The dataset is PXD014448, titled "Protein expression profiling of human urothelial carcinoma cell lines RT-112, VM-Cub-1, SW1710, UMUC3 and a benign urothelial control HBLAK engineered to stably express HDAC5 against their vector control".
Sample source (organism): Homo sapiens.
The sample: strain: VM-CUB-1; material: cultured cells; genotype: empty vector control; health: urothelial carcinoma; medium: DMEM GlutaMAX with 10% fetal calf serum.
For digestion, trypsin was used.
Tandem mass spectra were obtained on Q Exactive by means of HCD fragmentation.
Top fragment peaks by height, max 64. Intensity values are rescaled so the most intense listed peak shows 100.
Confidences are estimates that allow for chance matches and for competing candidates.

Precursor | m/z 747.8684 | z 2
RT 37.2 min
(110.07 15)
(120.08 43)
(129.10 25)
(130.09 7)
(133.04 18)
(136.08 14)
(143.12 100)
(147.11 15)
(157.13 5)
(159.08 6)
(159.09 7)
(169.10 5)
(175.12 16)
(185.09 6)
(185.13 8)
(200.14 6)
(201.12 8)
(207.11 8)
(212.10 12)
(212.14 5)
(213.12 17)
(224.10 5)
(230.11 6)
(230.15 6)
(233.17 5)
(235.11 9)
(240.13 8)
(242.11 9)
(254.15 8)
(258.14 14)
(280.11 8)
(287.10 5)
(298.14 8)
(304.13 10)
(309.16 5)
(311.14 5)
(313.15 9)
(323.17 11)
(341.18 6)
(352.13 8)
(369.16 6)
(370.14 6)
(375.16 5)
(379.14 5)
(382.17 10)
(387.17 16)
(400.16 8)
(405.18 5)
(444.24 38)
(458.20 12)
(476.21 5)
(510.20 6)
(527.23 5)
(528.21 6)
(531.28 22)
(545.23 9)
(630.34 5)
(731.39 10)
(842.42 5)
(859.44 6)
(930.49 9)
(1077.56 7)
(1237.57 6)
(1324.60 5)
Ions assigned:
147.11	y1
444.24	y4
531.28	y5
630.34	y6
731.39	y7
859.44	y8
930.49	y9
1077.56	y10
1237.57	y11
1324.60	y12
258.14	b2
129.10	y1-H2O
130.09	y1-NH3
842.42	y8-NH3
240.13	b2-H2O
400.16	b3-H2O
143.12	a1
230.15	a2
169.10	int PA
185.09	int SP
201.12	int TV
212.10	int QT-H2O
230.11	int QT
298.14	int PAE
379.14	int C[Carbamidomethyl]FA
120.08	imm. F
133.04	imm. C(cam)
Proposed peptides:
- [Carbamidomethyl]-LSC[Carbamidomethyl]FAQTVSPAEK: likely, 80%
Neutral mass: 1493.722 Da